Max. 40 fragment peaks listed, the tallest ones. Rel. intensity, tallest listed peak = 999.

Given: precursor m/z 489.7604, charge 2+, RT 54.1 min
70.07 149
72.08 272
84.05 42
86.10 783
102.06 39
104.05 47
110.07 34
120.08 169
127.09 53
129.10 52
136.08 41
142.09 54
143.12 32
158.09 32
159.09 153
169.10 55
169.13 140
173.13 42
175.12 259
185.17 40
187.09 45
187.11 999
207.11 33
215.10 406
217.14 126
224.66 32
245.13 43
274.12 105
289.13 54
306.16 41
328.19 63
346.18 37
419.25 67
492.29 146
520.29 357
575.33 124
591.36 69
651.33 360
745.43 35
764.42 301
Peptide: DVLMTLMR 0.99
Modified residues: none; Precursor mass error: +2.5 ppm; Bond coverage: 6 of 7; Taxon: Streptomyces peucetius; Precursor neutral mass: 977.506 Da
Labelled peaks: y1 = 175.12 | y2 = 306.16 | y3 = 419.25 | y4 = 520.29 | y5 = 651.33 | y6 = 764.42 | b2 = 215.10 | b3 = 328.19 | y1-17 = 158.09 | y2-17 = 289.13 | a2 = 187.11 | internal LM-28 = 217.14 | internal LM = 245.13 | internal LMT = 346.18 | immonium V = 72.08 | immonium L/I = 86.10 | immonium M = 104.05

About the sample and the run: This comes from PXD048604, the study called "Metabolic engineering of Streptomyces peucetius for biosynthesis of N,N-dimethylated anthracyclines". This one is from Streptomyces peucetius subsp. caesius. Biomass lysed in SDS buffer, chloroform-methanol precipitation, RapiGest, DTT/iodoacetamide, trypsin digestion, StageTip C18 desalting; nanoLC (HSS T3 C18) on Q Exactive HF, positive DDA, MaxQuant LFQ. The digest was prepared with trypsin. Spectra were recorded on Q Exactive HF using HCD fragmentation.